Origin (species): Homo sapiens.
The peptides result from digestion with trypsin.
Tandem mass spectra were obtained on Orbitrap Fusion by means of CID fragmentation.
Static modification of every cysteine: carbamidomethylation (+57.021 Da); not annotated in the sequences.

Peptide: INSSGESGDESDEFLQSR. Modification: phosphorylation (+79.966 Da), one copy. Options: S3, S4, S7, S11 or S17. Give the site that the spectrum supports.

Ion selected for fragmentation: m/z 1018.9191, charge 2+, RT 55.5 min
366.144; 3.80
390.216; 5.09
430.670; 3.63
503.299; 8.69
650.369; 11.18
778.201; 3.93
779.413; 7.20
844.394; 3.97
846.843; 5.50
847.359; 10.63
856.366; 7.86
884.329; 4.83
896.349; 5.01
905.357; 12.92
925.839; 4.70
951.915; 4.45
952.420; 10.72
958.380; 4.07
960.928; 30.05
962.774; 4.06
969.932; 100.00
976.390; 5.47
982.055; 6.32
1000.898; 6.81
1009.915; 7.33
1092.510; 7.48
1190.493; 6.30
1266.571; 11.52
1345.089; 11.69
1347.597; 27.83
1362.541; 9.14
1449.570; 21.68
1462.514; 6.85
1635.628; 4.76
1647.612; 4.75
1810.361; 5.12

S11 accounts for b9 at 847.359, y9 at 1190.493 and y11 at 1362.541, which S7 cannot do. It is S11, and not S17, that fits y4 at 503.299, y5 at 650.369 and y6 at 779.413. Modification at S11 explains b9 at 847.359, y11 at 1362.541 and y12 at 1449.570; modification at S4 does not. The location is S11: INSSGESGDES[+79.9663]DEFLQSR.

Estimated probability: 0.99
Labelled peaks: 390.216 [y3], 503.299 [y4], 650.369 [y5], 779.413 [y6], 847.359 [b9], 856.366 [y16-H3PO4 2+], 896.349 [y16-H2O 2+], 905.357 [y16 2+], 958.380 [b10-H2O], 969.932 [prec-H3PO4 2+], 976.390 [b10], 1009.915 [prec-H2O 2+], 1092.510 [y9-H3PO4], 1190.493 [y9], 1362.541 [y11], 1449.570 [y12], 1635.628 [y14], 1647.612 [b15]